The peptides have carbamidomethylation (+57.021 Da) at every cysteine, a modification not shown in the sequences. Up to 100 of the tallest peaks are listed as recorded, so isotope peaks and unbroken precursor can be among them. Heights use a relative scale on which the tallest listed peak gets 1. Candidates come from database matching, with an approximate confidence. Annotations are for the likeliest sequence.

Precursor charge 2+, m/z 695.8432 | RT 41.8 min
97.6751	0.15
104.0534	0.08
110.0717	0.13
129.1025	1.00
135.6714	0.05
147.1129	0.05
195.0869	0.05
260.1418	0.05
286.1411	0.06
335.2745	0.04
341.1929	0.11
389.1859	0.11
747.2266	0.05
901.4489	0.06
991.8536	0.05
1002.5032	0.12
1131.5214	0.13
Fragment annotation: immonium M at 104.0534, immonium H at 110.0717, y1-H2O at 129.1025, y1 at 147.1129, b2 at 260.1418, y3 at 341.1929, b3 at 389.1859, y8 at 901.4489, y9 at 1002.5032, y10 at 1131.5214
Interpretation: MKETAENFVGHK
How sure: fairly high, 90%
Mods: none
Formula: C60H95N17O19S
Calculated mass: 1389.6711 Da
Mass error: +0.5 ppm
Matched intensity: 80%
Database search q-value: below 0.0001
Measured neutral mass: 1389.672 Da

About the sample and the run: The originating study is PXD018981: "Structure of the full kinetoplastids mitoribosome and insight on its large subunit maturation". The study's record names Leishmania tarentolae and Trypanosoma cruzi cruzi. Proteolysis: trypsin. Spectra were acquired by HCD fragmentation; the instrument was Q Exactive.